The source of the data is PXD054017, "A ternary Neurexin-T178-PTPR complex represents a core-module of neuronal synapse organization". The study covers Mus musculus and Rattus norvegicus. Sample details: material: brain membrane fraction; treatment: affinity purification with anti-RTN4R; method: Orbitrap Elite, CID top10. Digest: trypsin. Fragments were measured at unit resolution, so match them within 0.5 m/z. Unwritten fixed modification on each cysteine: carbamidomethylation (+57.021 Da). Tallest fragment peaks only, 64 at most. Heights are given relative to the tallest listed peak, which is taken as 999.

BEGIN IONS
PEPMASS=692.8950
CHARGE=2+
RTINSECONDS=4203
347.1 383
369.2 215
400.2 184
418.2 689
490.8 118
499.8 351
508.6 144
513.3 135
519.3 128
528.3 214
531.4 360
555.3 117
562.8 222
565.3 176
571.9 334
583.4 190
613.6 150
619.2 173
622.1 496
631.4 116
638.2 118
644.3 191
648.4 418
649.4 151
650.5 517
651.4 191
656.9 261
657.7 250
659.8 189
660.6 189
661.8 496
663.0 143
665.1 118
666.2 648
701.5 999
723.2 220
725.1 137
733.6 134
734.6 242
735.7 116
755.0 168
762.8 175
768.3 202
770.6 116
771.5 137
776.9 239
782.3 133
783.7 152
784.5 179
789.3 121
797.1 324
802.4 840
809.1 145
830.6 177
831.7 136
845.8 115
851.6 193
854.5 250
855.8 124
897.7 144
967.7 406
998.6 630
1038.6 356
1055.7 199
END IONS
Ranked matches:
1. [Formyl]-TLSGPVTGLLATAR - likely
2. T[Formyl]LSGPVTGLLATAR - unlikely
Peak labels for the first candidate:
- 347.1: y3
- 418.2: y4
- 531.4: y5
- 644.3: y6
- 701.5: y7
- 802.4: y8
- 998.6: y10
- 499.8: y10++
- 1055.7: y11
- 528.3: y11++
- 571.9: y12++
- 583.4: b6
- 854.5: b9
- 967.7: b10
- 1038.6: b11
- 784.5: y8-H2O
- 369.2: b4-H2O
- 565.3: b6-H2O
- 555.3: a6